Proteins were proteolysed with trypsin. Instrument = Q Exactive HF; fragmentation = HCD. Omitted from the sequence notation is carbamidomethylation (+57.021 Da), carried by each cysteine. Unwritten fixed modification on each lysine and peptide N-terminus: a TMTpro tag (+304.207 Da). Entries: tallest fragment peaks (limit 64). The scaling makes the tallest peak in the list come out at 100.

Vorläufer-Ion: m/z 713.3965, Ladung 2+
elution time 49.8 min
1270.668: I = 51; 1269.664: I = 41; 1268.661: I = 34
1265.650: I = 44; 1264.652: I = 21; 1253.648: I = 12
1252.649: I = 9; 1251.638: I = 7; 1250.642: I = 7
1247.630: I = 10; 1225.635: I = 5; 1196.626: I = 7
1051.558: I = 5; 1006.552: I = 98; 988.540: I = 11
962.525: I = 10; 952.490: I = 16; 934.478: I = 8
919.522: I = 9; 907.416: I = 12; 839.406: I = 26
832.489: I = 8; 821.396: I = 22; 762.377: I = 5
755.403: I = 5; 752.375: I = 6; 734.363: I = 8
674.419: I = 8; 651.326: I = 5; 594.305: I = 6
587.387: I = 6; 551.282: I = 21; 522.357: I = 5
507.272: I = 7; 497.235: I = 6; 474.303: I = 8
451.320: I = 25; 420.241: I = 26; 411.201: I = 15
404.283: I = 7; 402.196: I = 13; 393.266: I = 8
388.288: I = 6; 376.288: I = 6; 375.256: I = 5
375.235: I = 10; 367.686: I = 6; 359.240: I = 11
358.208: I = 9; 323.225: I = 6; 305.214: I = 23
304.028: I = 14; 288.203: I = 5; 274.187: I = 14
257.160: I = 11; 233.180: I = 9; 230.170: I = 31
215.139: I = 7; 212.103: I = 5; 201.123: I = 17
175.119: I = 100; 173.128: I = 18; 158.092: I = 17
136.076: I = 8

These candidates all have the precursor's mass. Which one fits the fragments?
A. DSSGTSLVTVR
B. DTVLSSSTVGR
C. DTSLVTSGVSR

A
How many b and y ions does each candidate match? 17 for A, 3 for B and 3 for C.

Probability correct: 0.99
Labelled peaks:
158.092 y1-NH3
173.128 int SL-CO
175.119 y1
201.123 int SL
257.160 y2-NH3
274.187 y2
305.214 intact tag
358.208 y3-NH3
375.235 y3
420.241 b1
474.303 y4
507.272 b2
587.387 y5
594.305 b3
651.326 b4
674.419 y6
734.363 b5-H2O
752.375 b5
821.396 b6-H2O
832.489 y8
839.406 b6
919.522 y9
934.478 b7-H2O
952.490 b7
988.540 y10-H2O
1006.552 y10
1051.558 b8